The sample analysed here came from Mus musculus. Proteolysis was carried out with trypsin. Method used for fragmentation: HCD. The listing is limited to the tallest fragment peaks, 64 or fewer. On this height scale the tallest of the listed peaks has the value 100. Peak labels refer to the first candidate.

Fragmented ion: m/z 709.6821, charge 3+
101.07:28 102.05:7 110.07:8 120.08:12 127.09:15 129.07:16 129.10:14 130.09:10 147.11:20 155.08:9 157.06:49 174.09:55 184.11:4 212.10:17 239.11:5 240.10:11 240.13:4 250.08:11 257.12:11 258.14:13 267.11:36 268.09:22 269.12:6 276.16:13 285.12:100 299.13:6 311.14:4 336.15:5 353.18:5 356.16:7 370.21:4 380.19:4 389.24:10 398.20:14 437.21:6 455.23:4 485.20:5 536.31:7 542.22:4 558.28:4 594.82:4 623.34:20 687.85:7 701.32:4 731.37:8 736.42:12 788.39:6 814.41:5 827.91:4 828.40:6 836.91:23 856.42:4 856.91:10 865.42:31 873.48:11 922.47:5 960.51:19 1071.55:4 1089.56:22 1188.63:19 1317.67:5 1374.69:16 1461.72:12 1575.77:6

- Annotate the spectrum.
  147.11: y1 +K; 276.16: y2 +E; 389.24: y3 +L; 536.31: y4 +F; 623.34: y5 +S; 736.42: y6 +L; 873.48: y7 +H; 960.51: y8 +S; 1089.56: y9 +E; 1188.63: y10 +V; 594.82: y10++; 1317.67: y11 +E; 1374.69: y12 +G; 687.85: y12++; 1461.72: y13 +S; 731.37: y13++; 1575.77: y14 +N; 788.39: y14++; 836.91: y15++ +P; 865.42: y16++ +G; 157.06: b1 +(fo)-Q; 285.12: b2 +Q; 398.20: b3 +L; 455.23: b4 +G; 129.10: y1-H2O; 130.09: y1-NH3; 258.14: y2-H2O; 1071.55: y9-H2O; 827.91: y15-H2O++; 828.40: y15-NH3++; 856.42: y16-H2O++; 856.91: y16-NH3++; 267.11: b2-H2O; 268.09: b2-NH3; 380.19: b3-H2O; 437.21: b4-H2O; 129.07: a1; 257.12: a2; 370.21: a3; 127.09: int GP-CO; 155.08: int GP; 184.11: int PN-CO; 212.10: int PN; 269.12: int GPN; 299.13: int PNS; 356.16: int GPNS; 485.20: int PNSGE; 101.07: immonium Q; 102.05: immonium E; 110.07: immonium H; 120.08: immonium F

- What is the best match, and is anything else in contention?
  (fo)-QQLGPNSGEVESHLSFLEK - 85%

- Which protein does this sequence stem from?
  Apolipoprotein A-IV (Apoa4, P06728), residues 327 to 345.

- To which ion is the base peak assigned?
  Ion b2 is the peak at m/z 285.12: the first 2 residues (QQ), charge 1+.

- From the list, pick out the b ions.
  b1, b2, b3 and b4.